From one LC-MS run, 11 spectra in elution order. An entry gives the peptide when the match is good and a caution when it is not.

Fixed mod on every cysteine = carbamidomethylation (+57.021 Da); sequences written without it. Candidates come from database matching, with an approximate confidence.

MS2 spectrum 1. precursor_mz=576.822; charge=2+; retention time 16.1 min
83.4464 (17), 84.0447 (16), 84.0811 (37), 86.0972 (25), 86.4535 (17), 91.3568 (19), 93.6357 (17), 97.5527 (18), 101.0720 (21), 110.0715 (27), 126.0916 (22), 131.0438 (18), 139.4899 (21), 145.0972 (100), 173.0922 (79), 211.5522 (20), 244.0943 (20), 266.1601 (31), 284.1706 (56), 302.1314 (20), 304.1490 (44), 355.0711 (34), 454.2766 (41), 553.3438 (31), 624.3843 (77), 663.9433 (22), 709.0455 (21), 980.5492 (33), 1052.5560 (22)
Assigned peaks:
- imm(E-H2O), 84.0447
- imm(K-NH3), 84.0811
- imm(L/I), 86.0972
- imm(H), 110.0715
- imm(K(ac)-NH3), 126.0916
- a_2, 145.0972
- b_2, 173.0922
- int. EN, 244.0943
- y_2-H2O, 266.1601
- y_2, 284.1706
- b_3, 302.1314
- y_3, 454.2766
- y_4, 553.3438
- y_5, 624.3843
- y_8, 980.5492
ID: TAENLAVK(ac)HK
Probability: 99%
Formula: C50H85N15O16

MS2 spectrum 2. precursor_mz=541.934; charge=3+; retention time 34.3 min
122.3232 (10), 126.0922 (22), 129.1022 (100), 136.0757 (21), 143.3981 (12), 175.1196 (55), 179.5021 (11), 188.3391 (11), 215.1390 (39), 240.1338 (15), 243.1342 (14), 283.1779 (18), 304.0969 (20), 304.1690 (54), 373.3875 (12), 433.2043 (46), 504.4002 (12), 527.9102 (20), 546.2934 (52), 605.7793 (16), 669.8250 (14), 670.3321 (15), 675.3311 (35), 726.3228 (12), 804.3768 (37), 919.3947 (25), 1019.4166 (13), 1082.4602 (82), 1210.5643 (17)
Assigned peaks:
- imm(K(ac)-NH3), 126.0922
- imm(Y), 136.0757
- y_1, 175.1196
- a_2, 215.1390
- b_2, 243.1342
- y_3, 433.2043
- y_4, 546.2934
- y_9++, 605.7793
- y_5, 675.3311
- y_6, 804.3768
- y_7, 919.3947
- y_8, 1082.4602
- y_9, 1210.5643
ID: IEK(ac)KYDEELEER with an M+1 precursor
Probability: 95%
Lower-ranked matches: IEKK(ac)YDEELEER with an M+1 precursor (prob. 5%)
The peaks do not settle the modification site.
Formula: C70H111N17O27

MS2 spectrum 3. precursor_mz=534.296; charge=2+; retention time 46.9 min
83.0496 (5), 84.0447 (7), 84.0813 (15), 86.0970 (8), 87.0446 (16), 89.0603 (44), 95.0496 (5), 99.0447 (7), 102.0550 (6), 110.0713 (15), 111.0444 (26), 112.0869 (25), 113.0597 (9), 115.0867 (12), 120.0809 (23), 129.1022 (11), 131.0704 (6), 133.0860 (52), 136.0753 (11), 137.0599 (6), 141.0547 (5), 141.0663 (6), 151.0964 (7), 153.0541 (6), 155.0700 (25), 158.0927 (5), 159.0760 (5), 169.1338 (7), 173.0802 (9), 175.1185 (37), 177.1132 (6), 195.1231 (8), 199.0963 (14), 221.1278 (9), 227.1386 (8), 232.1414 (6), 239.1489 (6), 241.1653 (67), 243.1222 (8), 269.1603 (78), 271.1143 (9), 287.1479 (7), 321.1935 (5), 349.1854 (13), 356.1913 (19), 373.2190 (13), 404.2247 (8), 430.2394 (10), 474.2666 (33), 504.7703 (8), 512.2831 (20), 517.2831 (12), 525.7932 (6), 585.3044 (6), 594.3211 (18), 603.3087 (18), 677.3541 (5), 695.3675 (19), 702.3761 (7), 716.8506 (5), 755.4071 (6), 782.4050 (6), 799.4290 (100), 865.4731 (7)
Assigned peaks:
- imm(E-H2O), 84.0447
- imm(L/I), 86.0970
- imm(E), 102.0550
- imm(R-NH3), 112.0869
- y_1-NH3, 158.0927
- y_1, 175.1185
- y_3-NH3, 356.1913
- y_3, 373.2190
- y_4, 430.2394
- b_7-H2O, 677.3541
- b_7, 695.3675
- y_7, 755.4071
ID: ALQEVPGTPR
Probability: 25%

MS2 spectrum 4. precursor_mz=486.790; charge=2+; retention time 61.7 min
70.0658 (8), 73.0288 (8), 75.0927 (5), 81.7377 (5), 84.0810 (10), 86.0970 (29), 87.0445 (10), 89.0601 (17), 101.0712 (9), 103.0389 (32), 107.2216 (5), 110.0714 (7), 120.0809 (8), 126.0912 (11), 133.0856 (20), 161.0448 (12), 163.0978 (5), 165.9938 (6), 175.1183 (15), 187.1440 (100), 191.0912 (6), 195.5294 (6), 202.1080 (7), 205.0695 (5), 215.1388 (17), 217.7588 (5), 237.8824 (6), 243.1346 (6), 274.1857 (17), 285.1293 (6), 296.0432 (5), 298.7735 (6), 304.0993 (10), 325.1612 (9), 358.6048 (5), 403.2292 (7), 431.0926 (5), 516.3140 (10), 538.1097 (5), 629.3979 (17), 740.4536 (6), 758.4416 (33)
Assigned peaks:
- imm(L/I), 86.0970
- y_1, 175.1183
- a_2, 187.1440
- b_2, 215.1388
- int. LE, 243.1346
- y_2, 274.1857
- y_3, 403.2292
- y_4, 516.3140
- y_5, 629.3979
- y_6, 758.4416
ID: TLELLEVR
Probability: 99%
Formula: C43H77N11O14

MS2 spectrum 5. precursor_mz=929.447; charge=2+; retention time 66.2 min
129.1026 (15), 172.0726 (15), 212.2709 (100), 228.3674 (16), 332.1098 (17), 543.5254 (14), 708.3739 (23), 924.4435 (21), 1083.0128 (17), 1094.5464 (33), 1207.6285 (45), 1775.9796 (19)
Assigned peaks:
- b_3, 332.1098
- y_6, 708.3739
- y_8, 924.4435
- y_9, 1094.5464
- y_10, 1207.6285
ID: SEDYGVLK(ac)TDEGIAYR
Probability: 90%
Formula: C81H124N20O30

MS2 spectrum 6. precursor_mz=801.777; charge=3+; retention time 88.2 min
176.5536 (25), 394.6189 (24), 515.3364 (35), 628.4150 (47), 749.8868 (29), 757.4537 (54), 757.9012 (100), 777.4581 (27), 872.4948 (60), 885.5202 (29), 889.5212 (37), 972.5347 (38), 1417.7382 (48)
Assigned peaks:
- y_4, 515.3364
- y_5, 628.4150
- y_6, 757.4537
- y_13++, 757.9012
- b_8-NH3, 872.4948
- y_7, 885.5202
- b_8, 889.5212
- y_8, 972.5347
- y_12, 1417.7382
ID: QLNIHGLLPPSFNSQEIQVLR
Probability: 90%
Formula: C108H175N31O31

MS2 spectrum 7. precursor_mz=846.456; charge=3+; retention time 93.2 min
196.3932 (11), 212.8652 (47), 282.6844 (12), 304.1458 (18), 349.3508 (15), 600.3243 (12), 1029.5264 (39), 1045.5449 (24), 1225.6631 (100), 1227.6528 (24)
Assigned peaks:
- y_9, 1029.5264
- y_11, 1225.6631
ID: SLK(ac)DEDVLQ(deam)KLPVGTTATLYFR
Probability: 55%

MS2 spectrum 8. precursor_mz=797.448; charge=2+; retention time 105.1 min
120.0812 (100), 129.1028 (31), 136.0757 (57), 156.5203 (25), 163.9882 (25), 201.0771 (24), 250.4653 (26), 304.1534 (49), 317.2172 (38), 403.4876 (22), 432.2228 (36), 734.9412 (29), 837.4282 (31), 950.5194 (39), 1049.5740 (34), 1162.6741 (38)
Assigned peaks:
- imm(F), 120.0812
- y_1-H2O, 129.1028
- imm(Y), 136.0757
- y_2, 317.2172
- b_5, 432.2228
- y_6, 837.4282
- y_7, 950.5194
- y_8, 1049.5740
- y_9, 1162.6741
ID: GGAFVLVLYDEIK(ac)K
Probability: 45%
Lower-ranked matches: GGAFVLVLYDELK(ac)K (prob. 45%)
These differ only by I and L, which have the same mass.

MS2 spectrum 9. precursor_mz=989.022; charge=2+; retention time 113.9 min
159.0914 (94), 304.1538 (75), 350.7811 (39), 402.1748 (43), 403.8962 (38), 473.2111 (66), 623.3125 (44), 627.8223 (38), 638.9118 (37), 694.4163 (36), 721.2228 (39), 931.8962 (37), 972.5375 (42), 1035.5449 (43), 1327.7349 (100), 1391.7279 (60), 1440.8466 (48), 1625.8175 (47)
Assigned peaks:
- imm(W), 159.0914
- b_3, 402.1748
- b_4, 473.2111
- y_5, 623.3125
- y_9, 1035.5449
- y_13-CH4SO, 1327.7349
- y_13, 1391.7279
ID: TNWAIGLSVADLIESM(ox)LK
Probability: 90%
Formula: C88H145N21O28S

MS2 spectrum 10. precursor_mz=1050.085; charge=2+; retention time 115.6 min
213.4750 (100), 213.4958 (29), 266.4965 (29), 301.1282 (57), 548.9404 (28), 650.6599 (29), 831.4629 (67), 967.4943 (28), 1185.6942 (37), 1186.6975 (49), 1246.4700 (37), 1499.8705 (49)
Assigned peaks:
- b_2, 301.1282
- y_9, 831.4629
- y_12, 1185.6942
- y_12 13C, 1186.6975
- y_15, 1499.8705
ID: NWLSVSNIIQLGGTIIGSAR
Probability: 60%

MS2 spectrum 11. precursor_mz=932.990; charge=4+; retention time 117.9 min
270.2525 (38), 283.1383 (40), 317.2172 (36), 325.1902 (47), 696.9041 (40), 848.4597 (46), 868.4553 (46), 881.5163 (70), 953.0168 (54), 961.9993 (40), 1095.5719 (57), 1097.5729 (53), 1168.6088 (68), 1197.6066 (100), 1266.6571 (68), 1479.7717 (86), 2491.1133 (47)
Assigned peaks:
- y_3, 317.2172
- y_8, 868.4553
- y_18++, 961.9993
- y_21-H2O++, 1095.5719
- y_23++, 1168.6088
- b_11, 1197.6066
- y_25++, 1266.6571
ID: KLDSLTTSFGFPVGAATLVDEVGVDVAK(carb)HVAEDLGK
Probability: 30%

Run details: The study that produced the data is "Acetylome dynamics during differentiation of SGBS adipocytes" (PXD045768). organism=Homo sapiens. The protease here was trypsin. Instrument of acquisition: Q Exactive HF.